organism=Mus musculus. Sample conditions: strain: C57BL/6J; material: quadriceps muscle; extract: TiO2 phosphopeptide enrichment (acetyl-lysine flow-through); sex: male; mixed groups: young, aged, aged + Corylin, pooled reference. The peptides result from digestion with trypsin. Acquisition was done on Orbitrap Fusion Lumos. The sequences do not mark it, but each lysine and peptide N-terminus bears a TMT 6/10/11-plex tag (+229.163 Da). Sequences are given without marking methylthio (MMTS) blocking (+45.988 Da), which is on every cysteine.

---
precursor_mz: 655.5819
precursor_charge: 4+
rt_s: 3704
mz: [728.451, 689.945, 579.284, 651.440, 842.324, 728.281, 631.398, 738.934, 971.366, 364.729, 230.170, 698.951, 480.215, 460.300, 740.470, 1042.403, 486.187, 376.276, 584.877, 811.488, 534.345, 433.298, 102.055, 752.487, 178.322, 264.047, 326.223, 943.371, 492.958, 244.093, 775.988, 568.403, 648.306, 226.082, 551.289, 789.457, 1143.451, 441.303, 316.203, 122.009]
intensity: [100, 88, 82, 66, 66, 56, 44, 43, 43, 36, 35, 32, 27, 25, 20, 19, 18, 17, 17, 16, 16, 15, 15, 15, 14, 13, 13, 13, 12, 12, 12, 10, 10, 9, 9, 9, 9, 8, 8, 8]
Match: CTVCNEATPIKT[+79.9663]PPTGK
Match confidence: very strong
Modified residues: phosphorylation on T12
Calculated mass: 2618.2950 Da
Matched intensity: 81%
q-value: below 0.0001
From protein: Type 2 phosphatidylinositol 4,5-bisphosphate 4-phosphatase (Pip4p2, Q9CZX7)
Position in protein: 78-94
Observed mass: 2618.298 Da
Order not fixed by the main ion series: C1-T2, P9-T12
Peak annotations: 728.451: y5 | 689.945: y9-H3PO4++ | 579.284: b3 | 842.324: b5 | 728.281: b4 | 631.398: y4 | 738.934: y9++ | 971.366: b6 | 364.729: y5++ | 230.170: intact tag | 480.215: b2 | 740.470: y10-H3PO4++ | 1042.403: b7 | 376.276: y1 | 584.877: y7-H3PO4++ | 811.488: y6-H3PO4 | 534.345: y3 | 433.298: y2 | 102.055: E immonium | 264.047: int. CN | 943.371: a6 | 492.958: y9+++ | 244.093: int. NE | 775.988: y11-H3PO4++ | 568.403: int. PIK | 226.082: int. NE-H2O | 551.289: a3 | 789.457: y10++ | 1143.451: b8 | 316.203: y4++